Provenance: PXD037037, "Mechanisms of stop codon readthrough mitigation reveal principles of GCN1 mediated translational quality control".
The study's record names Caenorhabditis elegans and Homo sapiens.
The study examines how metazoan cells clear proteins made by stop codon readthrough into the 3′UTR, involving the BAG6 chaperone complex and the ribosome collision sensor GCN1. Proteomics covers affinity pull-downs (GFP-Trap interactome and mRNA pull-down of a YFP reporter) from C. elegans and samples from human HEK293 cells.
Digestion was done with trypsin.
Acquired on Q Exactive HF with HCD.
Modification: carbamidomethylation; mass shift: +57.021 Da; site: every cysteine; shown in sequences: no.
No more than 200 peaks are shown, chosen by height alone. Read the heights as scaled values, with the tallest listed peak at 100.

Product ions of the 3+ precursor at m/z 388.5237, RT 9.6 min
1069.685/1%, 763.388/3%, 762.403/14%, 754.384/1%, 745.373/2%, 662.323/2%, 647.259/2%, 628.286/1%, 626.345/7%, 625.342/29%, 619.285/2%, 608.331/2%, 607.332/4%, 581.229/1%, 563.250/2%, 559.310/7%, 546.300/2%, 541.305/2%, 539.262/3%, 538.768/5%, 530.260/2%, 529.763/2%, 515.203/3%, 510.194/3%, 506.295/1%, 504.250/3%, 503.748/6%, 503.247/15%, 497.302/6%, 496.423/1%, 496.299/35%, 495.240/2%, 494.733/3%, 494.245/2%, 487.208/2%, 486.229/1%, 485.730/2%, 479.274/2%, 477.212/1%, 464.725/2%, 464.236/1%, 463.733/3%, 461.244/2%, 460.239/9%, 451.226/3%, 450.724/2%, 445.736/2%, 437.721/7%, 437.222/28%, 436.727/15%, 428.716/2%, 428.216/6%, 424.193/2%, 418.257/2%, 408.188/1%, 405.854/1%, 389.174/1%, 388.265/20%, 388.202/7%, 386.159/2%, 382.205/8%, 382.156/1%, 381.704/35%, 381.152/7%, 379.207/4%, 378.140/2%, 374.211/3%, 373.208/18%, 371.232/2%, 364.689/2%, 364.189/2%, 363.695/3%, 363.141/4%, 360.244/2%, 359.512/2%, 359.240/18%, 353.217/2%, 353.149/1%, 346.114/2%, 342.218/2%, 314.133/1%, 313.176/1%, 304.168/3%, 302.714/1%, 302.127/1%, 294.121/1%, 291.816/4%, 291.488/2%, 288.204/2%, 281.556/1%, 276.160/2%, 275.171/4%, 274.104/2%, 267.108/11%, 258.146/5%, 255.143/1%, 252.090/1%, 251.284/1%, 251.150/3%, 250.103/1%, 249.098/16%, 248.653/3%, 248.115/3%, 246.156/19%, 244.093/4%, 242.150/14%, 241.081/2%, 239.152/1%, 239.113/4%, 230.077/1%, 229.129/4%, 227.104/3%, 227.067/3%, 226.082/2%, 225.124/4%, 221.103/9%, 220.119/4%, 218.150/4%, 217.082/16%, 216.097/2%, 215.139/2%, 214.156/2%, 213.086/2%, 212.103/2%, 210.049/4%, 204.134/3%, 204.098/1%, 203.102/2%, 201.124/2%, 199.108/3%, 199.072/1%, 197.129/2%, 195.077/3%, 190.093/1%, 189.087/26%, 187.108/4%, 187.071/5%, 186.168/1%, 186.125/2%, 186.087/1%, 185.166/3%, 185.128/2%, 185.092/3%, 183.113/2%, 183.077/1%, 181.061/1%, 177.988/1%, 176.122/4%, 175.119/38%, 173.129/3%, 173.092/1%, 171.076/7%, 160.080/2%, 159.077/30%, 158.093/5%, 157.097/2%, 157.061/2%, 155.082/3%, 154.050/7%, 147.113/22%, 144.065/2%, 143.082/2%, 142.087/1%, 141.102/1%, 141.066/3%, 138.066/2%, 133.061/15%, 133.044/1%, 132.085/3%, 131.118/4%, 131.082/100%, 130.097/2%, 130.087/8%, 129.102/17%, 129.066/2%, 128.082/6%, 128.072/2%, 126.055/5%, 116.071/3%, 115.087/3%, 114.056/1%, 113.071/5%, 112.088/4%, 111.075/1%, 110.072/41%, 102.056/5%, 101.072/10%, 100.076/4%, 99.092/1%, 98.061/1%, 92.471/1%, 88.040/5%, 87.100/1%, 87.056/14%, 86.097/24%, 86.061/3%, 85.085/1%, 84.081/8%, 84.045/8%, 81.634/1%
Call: SADQHEHLAR
Confidence: 99%
Competing matches: none in contention
Modified residues: none | Chemical formula: C47H74N18O17 | Mass error: +1.1 ppm | Share of listed intensity explained: 56% | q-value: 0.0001 | Taxon: Caenorhabditis elegans | Observed mass: 1162.549 Da
Peak assignments:
| m/z | ion |
|---|---|
| 84.045 | Imm-E-H2O |
| 86.097 | Imm-L/I |
| 87.100 | Imm-L/I 13C |
| 88.040 | Imm-D |
| 101.072 | Imm-Q |
| 102.056 | Imm-E |
| 110.072 | Imm-H |
| 111.075 | Imm-H 13C |
| 112.088 | Imm-R-NH3 |
| 131.082 | a2+ |
| 132.085 | a2+ 13C |
| 141.066 | b2-H2O+ |
| 158.093 | y1-NH3+ |
| 159.077 | b2+ |
| 160.080 | b2+ 13C |
| 175.119 | y1+ |
| 176.122 | y1+ 13C |
| 185.128 | int(LA) |
| 187.071 | int(AD) |
| 216.097 | int(DQ-CO) |
| 229.129 | y2-NH3+ |
| 239.113 | int(HE-CO) |
| 244.093 | int(DQ) |
| 246.156 | y2+ |
| 248.653 | y4++ |
| 249.098 | int(HE-H2O) |
| 250.103 | int(HE-H2O) 13C |
| 251.150 | int(HL) |
| 267.108 | int(HE) |
| 274.104 | b3+ |
| 304.168 | y5-H2O++ |
| 313.176 | y5++ |
| 359.240 | y3+ |
| 359.512 | y9+++ |
| 360.244 | y3+ 13C |
| 381.152 | int(DQH) |
| 381.704 | y6++ |
| 382.156 | int(DQH) 13C |
| 382.205 | y6++ 13C |
| 436.727 | y7-H2O++ |
| 437.222 | y7-NH3++ |
| 437.721 | y7-NH3++ 13C |
| 445.736 | y7++ |
| 479.274 | y4-NH3+ |
| 494.245 | y8-H2O++ |
| 494.733 | y8-NH3++ |
| 496.299 | y4+ |
| 497.302 | y4+ 13C |
| 503.247 | y8++ |
| 503.748 | y8++ 13C |
| 504.250 | y8++ 13C2 |
| 510.194 | int(DQHE) |
| 529.763 | y9-H2O++ |
| 530.260 | y9-H2O++ 13C |
| 538.768 | y9++ |
| 607.332 | y5-H2O+ |
| 608.331 | y5-H2O+ 13C |
| 625.342 | y5+ |
| 626.345 | y5+ 13C |
| 745.373 | y6-NH3+ |
| 762.403 | y6+ |